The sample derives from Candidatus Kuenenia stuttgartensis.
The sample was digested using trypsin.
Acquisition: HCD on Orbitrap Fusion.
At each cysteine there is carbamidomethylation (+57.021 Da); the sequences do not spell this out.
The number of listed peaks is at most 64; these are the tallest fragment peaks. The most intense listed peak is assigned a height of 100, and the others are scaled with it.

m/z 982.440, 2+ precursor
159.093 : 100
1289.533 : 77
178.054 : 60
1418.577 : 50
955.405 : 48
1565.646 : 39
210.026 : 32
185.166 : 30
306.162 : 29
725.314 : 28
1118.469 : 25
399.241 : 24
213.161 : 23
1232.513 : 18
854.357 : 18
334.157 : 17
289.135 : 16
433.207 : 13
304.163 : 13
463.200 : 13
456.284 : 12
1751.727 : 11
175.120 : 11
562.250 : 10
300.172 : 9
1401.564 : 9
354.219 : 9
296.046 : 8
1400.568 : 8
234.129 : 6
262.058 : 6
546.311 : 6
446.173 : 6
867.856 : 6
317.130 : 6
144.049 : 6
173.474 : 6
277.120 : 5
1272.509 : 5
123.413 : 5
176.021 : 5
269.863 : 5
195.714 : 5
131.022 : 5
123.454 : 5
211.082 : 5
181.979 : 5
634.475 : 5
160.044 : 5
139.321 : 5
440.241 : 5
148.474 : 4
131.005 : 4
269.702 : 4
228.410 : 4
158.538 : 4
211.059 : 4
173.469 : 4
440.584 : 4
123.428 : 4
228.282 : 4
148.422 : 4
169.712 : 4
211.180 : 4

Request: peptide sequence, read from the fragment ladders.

The 2+ precursor ion, m/z 982.440, has neutral mass 1962.865 Da.

y ions read from the C-terminal end; the starting point is water plus a proton (19.018):
y1 175.120: +156.102 = R
y2 304.163: +129.043 = E
y3 433.207: +129.044 = E
y4 562.250: +129.043 = E
y5 725.314: +163.064 = Y
y6 854.357: +129.043 = E
y7 955.405: +101.048 = T
y8 1118.469: +163.064 = Y
y9 1232.513: +114.044 = N
y10 1289.533: +57.020 = G
y11 1418.577: +129.044 = E
y12 1565.646: +147.069 = F
y13 1751.727: +186.081 = W
From the final y ion to the whole peptide (MH+): 212.15 = a gap, perhaps L/I + V

The b ions, taken from the N-terminus, build up from a proton (1.007):
b2 213.161: +212.154 = a gap, perhaps L/I + V
b3 399.241: +186.080 = W
b4 546.311: +147.070 = F

Partial sequence: {212.154}WFEGNYTEYEEER.

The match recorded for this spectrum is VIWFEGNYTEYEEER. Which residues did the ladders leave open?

- VI: calculated 212.152, observed 212.154
Peptide mass: 1962.864 Da (calculated).

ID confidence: 0.99
What each peak is: 159.093 imm(W), 175.120 y1, 185.166 a2, 213.161 b2, 277.120 internal-FE, 300.172 internal-IW, 304.163 y2, 306.162 internal-WF-28, 334.157 internal-WF, 399.241 b3, 433.207 y3, 463.200 internal-WFE, 546.311 b4, 562.250 y4, 725.314 y5, 854.357 y6, 867.856 y13-17^2, 955.405 y7, 1118.469 y8, 1232.513 y9, 1272.509 y10-17, 1289.533 y10, 1400.568 y11-18, 1401.564 y11-18 isotope, 1418.577 y11, 1565.646 y12, 1751.727 y13